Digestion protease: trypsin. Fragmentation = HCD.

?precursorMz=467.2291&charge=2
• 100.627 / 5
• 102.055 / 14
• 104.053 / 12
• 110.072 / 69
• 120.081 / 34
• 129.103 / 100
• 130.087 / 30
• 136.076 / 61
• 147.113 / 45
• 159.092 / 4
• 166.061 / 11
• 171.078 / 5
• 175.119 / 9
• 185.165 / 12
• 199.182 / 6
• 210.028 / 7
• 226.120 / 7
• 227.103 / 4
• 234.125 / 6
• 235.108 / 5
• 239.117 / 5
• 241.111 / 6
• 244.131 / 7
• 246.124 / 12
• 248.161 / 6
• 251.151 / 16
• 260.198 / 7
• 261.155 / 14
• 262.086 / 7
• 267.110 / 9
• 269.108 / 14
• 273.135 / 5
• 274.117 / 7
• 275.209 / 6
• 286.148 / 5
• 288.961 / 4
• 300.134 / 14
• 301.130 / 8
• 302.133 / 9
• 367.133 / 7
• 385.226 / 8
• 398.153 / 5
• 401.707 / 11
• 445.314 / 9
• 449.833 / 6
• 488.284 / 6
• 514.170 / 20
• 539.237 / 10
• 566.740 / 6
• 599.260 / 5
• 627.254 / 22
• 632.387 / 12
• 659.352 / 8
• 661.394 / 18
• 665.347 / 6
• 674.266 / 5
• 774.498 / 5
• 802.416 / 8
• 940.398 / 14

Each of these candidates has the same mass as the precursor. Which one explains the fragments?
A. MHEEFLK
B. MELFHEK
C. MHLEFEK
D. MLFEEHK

Which one? A, MHEEFLK. b and y ions with a match: 8 for A, 3 for B, 5 for C and 3 for D.

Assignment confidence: high, 95%
Explained peaks: 147.113 -> y1 | 260.198 -> y2 | 665.347 -> y5 | 802.416 -> y6 | 401.707 -> y6 2+ | 269.108 -> b2 | 398.153 -> b3 | 674.266 -> b5 | 129.103 -> y1-H2O | 130.087 -> y1-NH3 | 241.111 -> a2 | 102.055 -> imm(E) | 104.053 -> imm(M) | 110.072 -> imm(H) | 120.081 -> imm(F)
Likely co-fragmented peptide: SC[Carbamidomethyl]HELITDGLKK [z=3] - 275.209 -> y2 | 445.314 -> y4 | 514.170 -> b4 | 627.254 -> b5 | 661.394 -> y6